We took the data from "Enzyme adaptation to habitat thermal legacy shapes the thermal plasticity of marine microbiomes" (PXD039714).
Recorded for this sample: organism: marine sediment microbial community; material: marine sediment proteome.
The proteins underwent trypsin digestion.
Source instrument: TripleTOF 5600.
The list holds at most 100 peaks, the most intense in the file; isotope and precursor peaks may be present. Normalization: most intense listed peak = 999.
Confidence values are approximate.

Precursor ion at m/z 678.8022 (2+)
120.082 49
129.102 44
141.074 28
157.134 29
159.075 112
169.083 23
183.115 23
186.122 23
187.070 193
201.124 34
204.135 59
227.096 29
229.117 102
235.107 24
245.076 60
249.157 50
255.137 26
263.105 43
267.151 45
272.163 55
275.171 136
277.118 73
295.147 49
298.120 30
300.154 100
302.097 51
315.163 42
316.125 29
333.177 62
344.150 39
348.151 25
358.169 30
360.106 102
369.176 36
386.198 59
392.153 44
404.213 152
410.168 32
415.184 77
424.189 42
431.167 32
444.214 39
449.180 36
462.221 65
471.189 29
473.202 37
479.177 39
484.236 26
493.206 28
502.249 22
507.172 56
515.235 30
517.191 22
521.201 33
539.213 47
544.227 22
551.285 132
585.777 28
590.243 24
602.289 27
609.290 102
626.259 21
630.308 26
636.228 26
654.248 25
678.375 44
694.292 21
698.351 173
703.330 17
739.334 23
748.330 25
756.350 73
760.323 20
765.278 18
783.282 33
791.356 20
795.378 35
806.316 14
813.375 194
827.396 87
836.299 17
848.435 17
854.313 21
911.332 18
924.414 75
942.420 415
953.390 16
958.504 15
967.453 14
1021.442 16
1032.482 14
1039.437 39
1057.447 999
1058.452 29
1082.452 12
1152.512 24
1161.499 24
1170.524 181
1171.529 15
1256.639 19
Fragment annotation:
y2 +GK: 204.135
y3 +A: 275.171
y4 +E: 404.213
y5 +F: 551.285
y6 +F: 698.351
y7 +D: 813.375
y8 +E: 942.420
y9 +D: 1057.447
y10 +L: 1170.524
y10++: 585.777
b2 +DA: 187.070
b3 +L: 300.154
b4 +D: 415.184
b5 +E: 544.227
b7 +DF: 806.316
b8 +F: 953.390
b9 +E: 1082.452
y1-H2O: 129.102
y2-H2O: 186.122
y4-H2O: 386.198
y7-H2O: 795.378
y8-H2O: 924.414
y9-H2O: 1039.437
y10-H2O: 1152.512
a2: 159.075
a3: 272.163
LD-CO internal: 201.124
LD internal: 229.117
DF-CO internal: 235.107
DE internal: 245.076
DF internal: 263.105
FF-CO internal: 267.151
FE internal: 277.118
FF internal: 295.147
DED internal: 360.106
DFF internal: 410.168
FFE internal: 424.189
DEDF internal: 507.172
EDFF internal: 539.213
Imm-F: 120.082
y9 13C: 1058.452
y10 13C: 1171.529
Best hit: DALDEDFFEAGK, 0.98
Modifications: none; Explained intensity: 69%; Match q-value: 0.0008; Observed mass: 1355.590 Da